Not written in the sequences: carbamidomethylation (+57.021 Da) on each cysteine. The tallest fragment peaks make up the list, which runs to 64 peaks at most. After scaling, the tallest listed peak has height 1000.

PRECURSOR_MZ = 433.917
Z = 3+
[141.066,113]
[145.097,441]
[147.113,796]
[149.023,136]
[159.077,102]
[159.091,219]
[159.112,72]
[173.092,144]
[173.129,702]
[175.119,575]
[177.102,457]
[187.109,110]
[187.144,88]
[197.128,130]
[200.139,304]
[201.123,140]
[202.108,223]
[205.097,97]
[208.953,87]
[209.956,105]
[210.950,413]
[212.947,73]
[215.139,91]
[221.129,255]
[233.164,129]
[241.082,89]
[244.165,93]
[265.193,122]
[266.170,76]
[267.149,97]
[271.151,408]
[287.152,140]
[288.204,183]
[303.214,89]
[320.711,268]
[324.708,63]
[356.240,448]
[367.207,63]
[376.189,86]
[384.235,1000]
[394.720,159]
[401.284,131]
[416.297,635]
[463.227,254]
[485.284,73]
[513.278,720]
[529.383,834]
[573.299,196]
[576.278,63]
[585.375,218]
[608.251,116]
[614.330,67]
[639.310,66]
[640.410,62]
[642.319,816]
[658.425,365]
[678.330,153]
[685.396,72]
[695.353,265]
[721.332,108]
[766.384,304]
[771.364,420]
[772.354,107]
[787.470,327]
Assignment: RNIEEELIRK (99%)
Modified residues: none | Formula: C55H98N18O18 | Intensity explained: 49% | Bonds covered: 8 of 9 | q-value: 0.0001 | Source protein: Trichohyalin (CELE_W08G11.3, A0A486WYQ4) | Taxon: Caenorhabditis elegans
Marked peaks: b3 at 384.235; y4 at 529.383; b5 at 642.319; y1 at 147.113; b4 at 513.278; y3 at 416.297; a3 at 356.240; b6 at 771.364; b2 at 271.151; y5 at 658.425; y6 at 787.470; y3-NH3(2+) at 200.139; y5-H2O(2+) at 320.711; y4(2+) at 265.193; y2 at 303.214; a4 at 485.284; b3-NH3 at 367.207; y5-H2O at 640.410

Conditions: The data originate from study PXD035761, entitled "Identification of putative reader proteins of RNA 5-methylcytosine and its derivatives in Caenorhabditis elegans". Species sampled: Caenorhabditis elegans. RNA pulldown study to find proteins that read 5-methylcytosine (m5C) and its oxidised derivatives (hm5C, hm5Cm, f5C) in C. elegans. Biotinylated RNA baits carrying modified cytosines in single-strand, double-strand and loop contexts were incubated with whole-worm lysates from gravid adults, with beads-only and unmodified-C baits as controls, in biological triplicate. Sample details: material: whole worm lysate, RNA bait pulldown; time: gravid adult; medium: NGM plates with E. coli HB101. Protease for the digest: trypsin. Acquisition was done on Q Exactive. The software merged each recognised isotope cluster into one peak at charge 1.